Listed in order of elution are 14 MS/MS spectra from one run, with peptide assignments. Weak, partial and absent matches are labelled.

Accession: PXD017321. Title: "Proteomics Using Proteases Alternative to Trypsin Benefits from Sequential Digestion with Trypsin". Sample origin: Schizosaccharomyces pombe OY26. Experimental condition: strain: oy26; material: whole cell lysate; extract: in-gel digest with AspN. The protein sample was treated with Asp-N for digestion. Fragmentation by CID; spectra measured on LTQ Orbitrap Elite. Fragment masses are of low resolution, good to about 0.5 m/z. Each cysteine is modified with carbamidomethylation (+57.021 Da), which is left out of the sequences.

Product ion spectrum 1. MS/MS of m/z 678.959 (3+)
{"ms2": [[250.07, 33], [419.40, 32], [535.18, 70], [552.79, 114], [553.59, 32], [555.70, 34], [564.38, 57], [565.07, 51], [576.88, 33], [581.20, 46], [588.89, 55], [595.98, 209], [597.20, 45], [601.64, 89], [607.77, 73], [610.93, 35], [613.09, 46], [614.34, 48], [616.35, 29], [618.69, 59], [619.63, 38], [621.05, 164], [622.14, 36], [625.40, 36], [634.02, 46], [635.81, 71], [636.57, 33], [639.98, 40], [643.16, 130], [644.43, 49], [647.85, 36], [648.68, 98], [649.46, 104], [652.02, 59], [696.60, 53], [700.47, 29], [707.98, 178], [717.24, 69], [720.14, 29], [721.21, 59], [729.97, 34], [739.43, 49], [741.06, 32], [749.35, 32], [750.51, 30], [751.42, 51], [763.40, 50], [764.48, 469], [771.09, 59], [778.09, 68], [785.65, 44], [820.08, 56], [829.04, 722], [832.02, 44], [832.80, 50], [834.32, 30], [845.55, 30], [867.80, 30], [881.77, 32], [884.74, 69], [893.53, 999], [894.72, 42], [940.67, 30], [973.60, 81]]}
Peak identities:
250.07	y2
621.05	y5
707.98	b13 2+
764.48	b14 2+
829.04	b15 2+
893.53	b16 2+
595.98	b16 3+
973.60	b17 2+
649.46	b17 3+
622.14	y5 M+1
Proposed sequence: DGAHGVHEHPVYDIEECA
Match confidence: probable, 90%
Calculated monoisotopic mass: 2033.8538 Da; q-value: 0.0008; Source protein: Zinc-regulated transporter 1 (zrt1, O94639); Neutral mass: 2033.855 Da

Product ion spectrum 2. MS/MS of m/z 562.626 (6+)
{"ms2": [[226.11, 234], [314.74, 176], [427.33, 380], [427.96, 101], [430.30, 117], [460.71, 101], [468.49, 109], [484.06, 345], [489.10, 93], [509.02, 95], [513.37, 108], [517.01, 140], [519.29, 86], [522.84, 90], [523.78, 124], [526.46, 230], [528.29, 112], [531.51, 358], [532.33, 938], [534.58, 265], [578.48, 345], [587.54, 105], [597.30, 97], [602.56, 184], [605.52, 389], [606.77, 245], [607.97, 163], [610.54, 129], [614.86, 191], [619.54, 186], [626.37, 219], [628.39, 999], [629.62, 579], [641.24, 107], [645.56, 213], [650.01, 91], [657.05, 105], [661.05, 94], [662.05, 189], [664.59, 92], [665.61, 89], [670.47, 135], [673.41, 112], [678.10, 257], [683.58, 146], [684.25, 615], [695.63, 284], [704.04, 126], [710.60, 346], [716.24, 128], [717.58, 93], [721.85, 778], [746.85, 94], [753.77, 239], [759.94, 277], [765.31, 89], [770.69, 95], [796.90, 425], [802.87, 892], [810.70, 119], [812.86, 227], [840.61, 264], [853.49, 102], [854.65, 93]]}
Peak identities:
531.51	y6
628.39	y7
853.49	y9
427.33	y9 2+
484.06	y10 2+
605.52	y12 2+
810.70	y16 2+
673.41	b11 2+
746.85	b12 2+
Proposed sequence: DIDRYRKDPEGFMKPAELNEIPKPAGKAGQ
Match confidence: probable, 90%
Calculated monoisotopic mass: 3369.7140 Da; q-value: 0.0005; Source protein: Eukaryotic translation initiation factor 3 subunit C (nip1, O14164); Neutral mass: 3369.712 Da

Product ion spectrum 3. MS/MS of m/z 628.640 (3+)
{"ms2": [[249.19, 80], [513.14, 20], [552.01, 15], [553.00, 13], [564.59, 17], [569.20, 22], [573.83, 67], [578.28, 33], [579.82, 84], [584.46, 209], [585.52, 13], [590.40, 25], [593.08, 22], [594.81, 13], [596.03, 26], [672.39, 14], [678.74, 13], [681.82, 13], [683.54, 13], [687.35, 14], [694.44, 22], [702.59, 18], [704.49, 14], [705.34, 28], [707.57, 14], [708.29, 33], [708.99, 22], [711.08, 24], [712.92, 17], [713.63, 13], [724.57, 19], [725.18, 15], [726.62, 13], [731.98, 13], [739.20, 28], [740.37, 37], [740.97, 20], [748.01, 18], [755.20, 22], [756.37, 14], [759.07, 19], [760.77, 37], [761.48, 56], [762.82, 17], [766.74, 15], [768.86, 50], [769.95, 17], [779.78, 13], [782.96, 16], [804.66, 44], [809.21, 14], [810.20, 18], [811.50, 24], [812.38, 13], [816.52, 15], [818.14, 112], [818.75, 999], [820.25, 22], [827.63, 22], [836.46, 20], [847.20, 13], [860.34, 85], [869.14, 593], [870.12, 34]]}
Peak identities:
249.19	y2
705.34	y12 2+
740.37	b12 2+
768.86	b13 2+
818.75	b14 2+
869.14	b15 2+
579.82	b15 3+
761.48	y7-H2O
584.46	y15-H2O 3+
860.34	b15-H2O 2+ or b15-NH3 2+
Proposed sequence: DPYVRNSCLRAFGVTE
Match confidence: secure, 99%
Calculated monoisotopic mass: 1882.8996 Da; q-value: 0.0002; Source protein: Aminopeptidase 1 (ape1, Q9USX1); Neutral mass: 1882.898 Da

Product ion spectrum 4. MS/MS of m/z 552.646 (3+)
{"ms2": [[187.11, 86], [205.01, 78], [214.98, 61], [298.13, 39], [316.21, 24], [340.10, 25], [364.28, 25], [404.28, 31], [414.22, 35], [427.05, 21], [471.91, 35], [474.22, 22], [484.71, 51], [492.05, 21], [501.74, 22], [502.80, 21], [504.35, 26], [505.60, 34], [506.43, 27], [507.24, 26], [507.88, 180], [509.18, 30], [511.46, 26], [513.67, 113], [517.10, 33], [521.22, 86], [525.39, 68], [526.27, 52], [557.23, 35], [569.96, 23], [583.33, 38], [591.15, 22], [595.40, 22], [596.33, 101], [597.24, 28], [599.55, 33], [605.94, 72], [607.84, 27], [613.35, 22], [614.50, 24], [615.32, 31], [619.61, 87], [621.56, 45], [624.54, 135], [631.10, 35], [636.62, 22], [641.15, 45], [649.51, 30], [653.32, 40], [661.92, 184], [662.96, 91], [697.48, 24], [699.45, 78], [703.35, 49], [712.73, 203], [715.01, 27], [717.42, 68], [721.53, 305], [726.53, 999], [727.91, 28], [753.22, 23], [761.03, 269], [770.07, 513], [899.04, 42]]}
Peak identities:
205.01	y2
615.32	y6
721.53	y14 2+
214.98	b2
699.45	b7
521.22	b10 2+
661.92	b13 2+
726.53	b14 2+
770.07	b15 2+
513.67	b15 3+
596.33	b12-H2O 2+
761.03	b15-H2O 2+
712.73	y14-H2O 2+ or y14-NH3 2+
Proposed sequence: DVGTKVVKDVAPLESV
Match confidence: secure, 99%
Calculated monoisotopic mass: 1654.9142 Da; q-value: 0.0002; Source protein: Small ribosomal subunit protein eS1B (rps102, O94438); Neutral mass: 1654.916 Da

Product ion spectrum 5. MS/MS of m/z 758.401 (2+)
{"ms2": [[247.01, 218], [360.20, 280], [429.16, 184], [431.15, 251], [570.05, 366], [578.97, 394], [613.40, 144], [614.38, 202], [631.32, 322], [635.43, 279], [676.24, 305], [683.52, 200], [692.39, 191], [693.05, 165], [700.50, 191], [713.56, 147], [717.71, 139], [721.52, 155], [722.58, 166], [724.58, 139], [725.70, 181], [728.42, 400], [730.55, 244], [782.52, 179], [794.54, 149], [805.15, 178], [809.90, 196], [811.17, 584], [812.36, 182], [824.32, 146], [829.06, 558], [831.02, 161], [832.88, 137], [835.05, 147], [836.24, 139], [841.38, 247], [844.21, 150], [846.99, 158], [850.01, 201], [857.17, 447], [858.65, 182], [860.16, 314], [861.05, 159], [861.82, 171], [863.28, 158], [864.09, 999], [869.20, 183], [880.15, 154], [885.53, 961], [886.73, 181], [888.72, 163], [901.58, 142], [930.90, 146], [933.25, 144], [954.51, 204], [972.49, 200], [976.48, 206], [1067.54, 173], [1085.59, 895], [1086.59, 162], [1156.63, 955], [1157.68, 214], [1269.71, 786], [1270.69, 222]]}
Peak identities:
247.01	y2
360.20	y3
431.15	y4
631.32	y6
429.16	b4
885.53	b8
972.49	b9
1085.59	b10
1156.63	b11
578.97	b11 2+
1269.71	b12
954.51	b9-H2O
1067.54	b10-H2O
1086.59	b10 M+1
1157.68	b11 M+1
1270.69	b12 M+1
Proposed sequence: DELAKTVQSLALNN
Match confidence: probable, 95%
Calculated monoisotopic mass: 1514.7940 Da; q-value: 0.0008; Source protein: N-terminal acetyltransferase A complex catalytic subunit ard1 (ard1, Q9UTI3); Neutral mass: 1514.787 Da

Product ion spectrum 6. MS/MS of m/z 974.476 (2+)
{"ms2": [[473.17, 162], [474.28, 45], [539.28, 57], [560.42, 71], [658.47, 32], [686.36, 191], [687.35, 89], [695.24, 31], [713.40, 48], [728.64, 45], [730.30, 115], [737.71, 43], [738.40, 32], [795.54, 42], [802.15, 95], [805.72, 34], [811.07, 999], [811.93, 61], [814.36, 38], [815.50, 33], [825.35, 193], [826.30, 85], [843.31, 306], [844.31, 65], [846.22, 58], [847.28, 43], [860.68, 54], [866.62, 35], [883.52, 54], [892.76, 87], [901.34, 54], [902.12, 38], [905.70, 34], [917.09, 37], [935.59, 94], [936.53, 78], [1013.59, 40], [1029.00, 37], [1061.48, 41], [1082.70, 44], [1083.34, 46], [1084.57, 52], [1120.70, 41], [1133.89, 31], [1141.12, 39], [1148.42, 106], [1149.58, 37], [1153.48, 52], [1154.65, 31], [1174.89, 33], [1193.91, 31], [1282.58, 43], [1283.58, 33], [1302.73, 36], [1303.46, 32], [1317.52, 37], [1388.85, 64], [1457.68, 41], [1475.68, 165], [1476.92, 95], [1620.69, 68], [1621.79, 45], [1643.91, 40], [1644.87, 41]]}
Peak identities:
473.17	y5
560.42	y6
935.59	y9
1082.70	y10
1153.48	y11
1282.58	y12
1620.69	y15
811.07	y15 2+
860.68	y16 2+
917.09	y17 2+
795.54	b7
866.62	b8
1013.59	b9
1388.85	b12
1475.68	b13
1643.91	b15
802.15	y15-H2O 2+
1457.68	b13-H2O
474.28	y5 M+1
1154.65	y11 M+1
1621.79	y15 M+1
1644.87	b15 M+1
Proposed sequence: DLVPKIEAFCQSSPASAQ
Match confidence: secure, 99%
Calculated monoisotopic mass: 1946.9408 Da; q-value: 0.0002; Source protein: BAG family molecular chaperone regulator 1B (bag102, O59739); Neutral mass: 1946.937 Da

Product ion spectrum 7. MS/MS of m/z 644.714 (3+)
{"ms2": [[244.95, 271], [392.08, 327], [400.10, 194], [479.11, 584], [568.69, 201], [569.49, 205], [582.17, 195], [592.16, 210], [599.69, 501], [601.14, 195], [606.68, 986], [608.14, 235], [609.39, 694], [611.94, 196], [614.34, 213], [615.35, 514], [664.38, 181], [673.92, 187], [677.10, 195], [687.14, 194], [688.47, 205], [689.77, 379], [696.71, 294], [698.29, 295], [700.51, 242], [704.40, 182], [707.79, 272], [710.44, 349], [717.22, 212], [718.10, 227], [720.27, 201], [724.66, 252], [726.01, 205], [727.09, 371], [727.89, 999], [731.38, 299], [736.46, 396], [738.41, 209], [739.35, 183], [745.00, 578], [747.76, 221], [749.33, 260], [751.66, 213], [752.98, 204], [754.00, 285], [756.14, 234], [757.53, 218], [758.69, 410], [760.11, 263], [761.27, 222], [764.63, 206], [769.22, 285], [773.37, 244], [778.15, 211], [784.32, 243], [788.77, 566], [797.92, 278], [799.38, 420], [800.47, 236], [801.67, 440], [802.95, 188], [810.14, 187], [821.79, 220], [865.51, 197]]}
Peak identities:
614.34	y6
751.66	y7
752.98	y14 2+
788.77	y15 2+
606.68	y17 3+
688.47	b13 2+
745.00	b14 2+
801.67	b15 2+
615.35	b17 3+
865.51	y8 or b16 2+
Proposed sequence: DLKAANLLIDNHGILKIA
Match confidence: probable, 90%
Calculated monoisotopic mass: 1931.1204 Da; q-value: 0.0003; Source protein: Probable cyclin-dependent kinase 9 (cdk9, Q96WV9); Neutral mass: 1931.120 Da

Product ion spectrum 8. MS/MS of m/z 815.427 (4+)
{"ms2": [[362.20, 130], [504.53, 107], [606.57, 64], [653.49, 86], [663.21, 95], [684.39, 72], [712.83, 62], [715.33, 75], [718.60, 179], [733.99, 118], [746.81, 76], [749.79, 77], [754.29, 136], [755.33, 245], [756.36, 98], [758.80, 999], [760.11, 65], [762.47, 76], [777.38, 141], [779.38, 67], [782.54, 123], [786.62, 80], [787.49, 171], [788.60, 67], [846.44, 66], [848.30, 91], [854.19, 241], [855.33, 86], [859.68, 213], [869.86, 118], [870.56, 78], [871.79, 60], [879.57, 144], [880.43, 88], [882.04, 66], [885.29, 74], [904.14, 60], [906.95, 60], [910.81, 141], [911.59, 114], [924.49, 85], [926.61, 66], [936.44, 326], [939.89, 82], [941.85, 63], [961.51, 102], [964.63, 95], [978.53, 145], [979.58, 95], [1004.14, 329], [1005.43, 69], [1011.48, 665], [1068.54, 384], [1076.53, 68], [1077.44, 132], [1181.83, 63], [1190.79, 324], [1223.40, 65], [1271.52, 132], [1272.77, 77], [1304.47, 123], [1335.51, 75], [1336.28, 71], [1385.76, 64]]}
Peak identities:
362.20	y3
653.49	y5
782.54	y6
879.57	y7
854.19	y13 2+
910.81	y14 2+
684.39	b6
755.33	b7
777.38	b13 2+
1190.79	b19 2+
869.86	b21 3+
1181.83	b19-H2O 2+
978.53	b9-H2O or y23 3+
756.36	b7 M+1
880.43	y7 M+1
Proposed sequence: DLPKDDAKLKEWIIEREWNPEYKPFV
Match confidence: probable, 90%
Calculated monoisotopic mass: 3257.6761 Da; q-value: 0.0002; Source protein: NAD-dependent malic enzyme (mae2, P40375); Neutral mass: 3257.679 Da

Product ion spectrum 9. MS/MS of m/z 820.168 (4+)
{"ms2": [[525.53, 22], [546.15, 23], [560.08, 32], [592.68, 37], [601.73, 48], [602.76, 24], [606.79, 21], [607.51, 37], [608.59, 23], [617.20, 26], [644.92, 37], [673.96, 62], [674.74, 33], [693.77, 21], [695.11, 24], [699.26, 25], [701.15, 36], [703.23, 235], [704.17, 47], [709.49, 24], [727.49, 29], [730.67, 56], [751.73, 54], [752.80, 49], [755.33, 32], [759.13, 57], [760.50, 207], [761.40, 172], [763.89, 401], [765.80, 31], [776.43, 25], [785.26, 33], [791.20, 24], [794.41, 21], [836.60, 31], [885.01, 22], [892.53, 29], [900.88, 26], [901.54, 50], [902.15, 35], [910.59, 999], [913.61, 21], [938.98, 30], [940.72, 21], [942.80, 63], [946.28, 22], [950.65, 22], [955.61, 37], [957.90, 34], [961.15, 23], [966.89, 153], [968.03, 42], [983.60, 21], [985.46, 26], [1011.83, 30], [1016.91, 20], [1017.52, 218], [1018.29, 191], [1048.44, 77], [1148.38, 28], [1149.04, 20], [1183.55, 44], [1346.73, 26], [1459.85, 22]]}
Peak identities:
703.23	y12 2+
760.50	y13 2+
966.89	y16 2+
1017.52	y26 3+
983.60	b9
1183.55	b11
1459.85	b13
Proposed sequence: DLPQNGKVMAEYIWIDGFNHLRSKTMTL
Match confidence: probable, 90%
Calculated monoisotopic mass: 3276.6424 Da; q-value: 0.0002; Source protein: Glutamine synthetase (gln1, Q09179); Neutral mass: 3276.643 Da

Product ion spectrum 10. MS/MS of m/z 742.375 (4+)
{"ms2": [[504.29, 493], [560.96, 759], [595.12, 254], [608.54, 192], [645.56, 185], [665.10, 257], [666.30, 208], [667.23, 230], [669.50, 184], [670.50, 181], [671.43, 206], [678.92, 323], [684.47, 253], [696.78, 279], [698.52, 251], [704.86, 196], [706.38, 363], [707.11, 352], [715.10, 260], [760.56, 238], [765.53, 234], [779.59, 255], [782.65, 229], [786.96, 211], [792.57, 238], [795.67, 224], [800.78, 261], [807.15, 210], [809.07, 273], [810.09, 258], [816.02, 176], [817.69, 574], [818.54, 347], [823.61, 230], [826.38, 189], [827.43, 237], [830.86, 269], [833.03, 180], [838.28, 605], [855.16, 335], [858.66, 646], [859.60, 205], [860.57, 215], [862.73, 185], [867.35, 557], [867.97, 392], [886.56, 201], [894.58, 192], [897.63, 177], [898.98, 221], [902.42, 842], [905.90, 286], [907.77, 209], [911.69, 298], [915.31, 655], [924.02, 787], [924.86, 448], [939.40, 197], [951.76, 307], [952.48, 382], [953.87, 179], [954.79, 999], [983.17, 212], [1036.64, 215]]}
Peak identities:
782.65	y13 2+
817.69	y14 2+
867.35	y15 2+
924.02	y16 2+
504.29	b10 2+
560.96	b11 2+
954.79	b26 3+
Proposed sequence: DIHAVTAANNLLVAALETRMFHENTQS
Match confidence: probable, 90%
Calculated monoisotopic mass: 2965.4716 Da; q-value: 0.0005; Source protein: C-1-tetrahydrofolate synthase, mitochondrial (ade9, O43007); Neutral mass: 2965.471 Da

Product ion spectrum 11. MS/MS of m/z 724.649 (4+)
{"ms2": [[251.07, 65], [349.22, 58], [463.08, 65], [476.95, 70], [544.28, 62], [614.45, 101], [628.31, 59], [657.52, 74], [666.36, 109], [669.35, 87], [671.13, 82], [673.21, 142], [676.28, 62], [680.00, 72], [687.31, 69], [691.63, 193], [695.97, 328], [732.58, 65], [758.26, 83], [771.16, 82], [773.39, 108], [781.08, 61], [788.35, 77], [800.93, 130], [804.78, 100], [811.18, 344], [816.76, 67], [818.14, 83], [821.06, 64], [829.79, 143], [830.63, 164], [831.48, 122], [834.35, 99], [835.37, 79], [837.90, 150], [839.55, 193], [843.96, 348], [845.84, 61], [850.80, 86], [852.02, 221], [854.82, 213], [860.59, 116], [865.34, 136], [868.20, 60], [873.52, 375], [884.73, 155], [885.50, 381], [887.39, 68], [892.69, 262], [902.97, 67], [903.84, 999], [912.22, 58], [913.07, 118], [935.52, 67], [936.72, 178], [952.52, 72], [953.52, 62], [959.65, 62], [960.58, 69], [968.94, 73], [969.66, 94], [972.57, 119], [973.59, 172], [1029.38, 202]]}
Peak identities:
732.58	y7
959.65	y9
892.69	y17 2+
972.57	y18 2+
1029.38	y19 2+
852.02	y23 3+
839.55	b7
952.52	b8
788.35	b14 2+
968.94	b17 2+
860.59	b23 3+
935.52	b8-NH3
Proposed sequence: DKVNRLIICGGMAFTFLKVLNGMKIG
Match confidence: secure, 99%
Calculated monoisotopic mass: 2894.5697 Da; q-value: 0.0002; Source protein: Phosphoglycerate kinase (pgk1, O60101); Neutral mass: 2894.567 Da

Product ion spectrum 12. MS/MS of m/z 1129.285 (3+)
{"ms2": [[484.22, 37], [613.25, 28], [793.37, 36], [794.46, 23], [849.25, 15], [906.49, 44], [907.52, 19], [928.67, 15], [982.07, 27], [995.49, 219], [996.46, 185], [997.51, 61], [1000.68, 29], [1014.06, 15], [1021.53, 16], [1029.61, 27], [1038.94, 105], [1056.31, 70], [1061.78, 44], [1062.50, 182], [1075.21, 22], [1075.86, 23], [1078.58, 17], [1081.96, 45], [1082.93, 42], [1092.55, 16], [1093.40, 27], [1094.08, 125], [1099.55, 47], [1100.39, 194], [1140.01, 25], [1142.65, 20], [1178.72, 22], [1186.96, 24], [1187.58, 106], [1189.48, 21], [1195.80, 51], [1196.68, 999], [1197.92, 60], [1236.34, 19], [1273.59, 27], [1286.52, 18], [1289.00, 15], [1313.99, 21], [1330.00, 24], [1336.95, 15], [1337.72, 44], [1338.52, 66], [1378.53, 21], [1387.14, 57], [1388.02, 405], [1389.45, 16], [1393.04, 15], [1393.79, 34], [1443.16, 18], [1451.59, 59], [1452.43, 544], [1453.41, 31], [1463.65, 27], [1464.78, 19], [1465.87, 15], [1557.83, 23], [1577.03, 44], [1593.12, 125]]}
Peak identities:
613.25	y6
995.49	y9
982.07	b19 2+
1075.21	b21 2+
1337.72	b25 2+
1187.58	b23-H2O 2+ or b23-NH3 2+
Proposed sequence: DISPAAFILKSGSPSLQIHSVEIPWVEPLALA
Match confidence: probable, 90%
Calculated monoisotopic mass: 3384.8333 Da; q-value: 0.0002; Source protein: Putative aminodeoxychorismate synthase (SPBP8B7.29, O94277); Neutral mass: 3384.833 Da

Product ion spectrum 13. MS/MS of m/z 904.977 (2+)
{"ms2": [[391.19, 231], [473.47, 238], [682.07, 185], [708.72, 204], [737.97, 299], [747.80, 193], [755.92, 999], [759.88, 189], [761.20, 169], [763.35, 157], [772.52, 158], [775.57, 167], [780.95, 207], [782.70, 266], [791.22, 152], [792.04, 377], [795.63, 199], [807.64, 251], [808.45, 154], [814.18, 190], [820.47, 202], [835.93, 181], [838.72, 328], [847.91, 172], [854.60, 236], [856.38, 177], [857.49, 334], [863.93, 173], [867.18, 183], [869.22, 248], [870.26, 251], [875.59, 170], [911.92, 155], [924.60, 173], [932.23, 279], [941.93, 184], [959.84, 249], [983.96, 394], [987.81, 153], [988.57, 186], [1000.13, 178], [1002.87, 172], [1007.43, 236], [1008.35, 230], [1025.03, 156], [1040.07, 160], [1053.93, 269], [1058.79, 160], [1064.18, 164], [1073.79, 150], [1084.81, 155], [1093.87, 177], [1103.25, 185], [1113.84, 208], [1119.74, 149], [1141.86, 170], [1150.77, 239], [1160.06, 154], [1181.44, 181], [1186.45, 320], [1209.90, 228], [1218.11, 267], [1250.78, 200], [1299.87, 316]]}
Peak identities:
391.19	y3
1186.45	y9
1299.87	y10
838.72	y14-H2O 2+
Proposed sequence: DALPLIQYLEFDPKF
Match confidence: uncertain, 60%
Competing matches: PEVVEKNAWRRYVY - outside chance, 10%
Neutral mass: 1807.939 Da

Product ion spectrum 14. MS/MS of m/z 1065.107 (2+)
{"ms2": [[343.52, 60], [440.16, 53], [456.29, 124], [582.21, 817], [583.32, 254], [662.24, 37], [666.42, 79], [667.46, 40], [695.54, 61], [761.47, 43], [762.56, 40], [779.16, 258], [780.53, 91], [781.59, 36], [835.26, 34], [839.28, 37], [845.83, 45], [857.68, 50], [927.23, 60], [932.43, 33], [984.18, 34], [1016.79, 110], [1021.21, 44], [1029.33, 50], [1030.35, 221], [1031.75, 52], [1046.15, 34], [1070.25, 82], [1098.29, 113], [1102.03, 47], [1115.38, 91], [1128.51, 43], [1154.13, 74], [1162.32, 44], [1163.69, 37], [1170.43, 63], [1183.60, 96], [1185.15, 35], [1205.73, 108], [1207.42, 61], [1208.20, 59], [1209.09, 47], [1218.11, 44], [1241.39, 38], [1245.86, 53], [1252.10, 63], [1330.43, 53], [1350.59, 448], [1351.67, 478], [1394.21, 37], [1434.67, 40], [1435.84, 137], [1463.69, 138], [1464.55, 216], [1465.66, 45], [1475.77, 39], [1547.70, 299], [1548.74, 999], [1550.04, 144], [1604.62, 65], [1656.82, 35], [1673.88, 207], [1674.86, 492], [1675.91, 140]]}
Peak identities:
582.21	y5
695.54	y6
1350.59	y12
1463.69	y13
1673.88	y15
456.29	b4
666.42	b6
779.16	b7
1207.42	b11
1434.67	b13
1547.70	b14
1656.82	y15-NH3
761.47	b7-H2O
583.32	y5 M+1
667.46	b6 M+1
Proposed sequence: DQVIPLLPSLMNILPPLQQ
Match confidence: probable, 90%
Calculated monoisotopic mass: 2128.1966 Da; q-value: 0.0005; Source protein: Importin subunit beta-3 (sal3, O74476); Neutral mass: 2128.199 Da